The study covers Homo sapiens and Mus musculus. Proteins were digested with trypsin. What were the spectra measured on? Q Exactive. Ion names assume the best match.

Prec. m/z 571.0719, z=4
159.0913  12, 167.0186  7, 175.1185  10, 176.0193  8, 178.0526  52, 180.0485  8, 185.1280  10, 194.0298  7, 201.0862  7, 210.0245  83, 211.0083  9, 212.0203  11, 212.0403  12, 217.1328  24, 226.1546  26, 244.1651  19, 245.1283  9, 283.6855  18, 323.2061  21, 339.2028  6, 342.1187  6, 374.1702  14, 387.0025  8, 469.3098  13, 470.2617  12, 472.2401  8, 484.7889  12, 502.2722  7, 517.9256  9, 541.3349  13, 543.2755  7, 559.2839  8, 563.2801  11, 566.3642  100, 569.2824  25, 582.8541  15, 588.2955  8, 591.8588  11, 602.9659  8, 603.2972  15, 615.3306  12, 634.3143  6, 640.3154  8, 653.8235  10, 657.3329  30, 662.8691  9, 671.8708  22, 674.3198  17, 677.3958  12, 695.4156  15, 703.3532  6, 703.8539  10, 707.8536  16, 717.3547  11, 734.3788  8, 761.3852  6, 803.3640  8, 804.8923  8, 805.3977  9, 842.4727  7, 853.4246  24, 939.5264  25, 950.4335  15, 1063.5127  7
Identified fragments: 226.15 [y2-18], 244.17 [y2], 283.69 [y5^2], 323.21 [int PPK], 339.20 [b3-18], 374.17 [int PFE], 469.31 [y4], 470.26 [y8^2], 472.24 [b4], 484.79 [b9^2], 541.33 [b10^2], 543.28 [b5], 566.36 [y5], 582.85 [b11-18^2], 591.86 [b11^2], 662.87 [b12-18^2], 671.87 [b12^2], 677.40 [y6-18], 695.42 [y6], 842.47 [y7], 939.53 [y8]
First choice: KVEDAKIAILTC(+57.02)PFEPPKPK
Estimated probability: 0.99
Theoretical neutral mass: 2280.2552 Da
Bond coverage: 11 of 19
Protein's organism: Homo sapiens
Observed mass: 2280.258 Da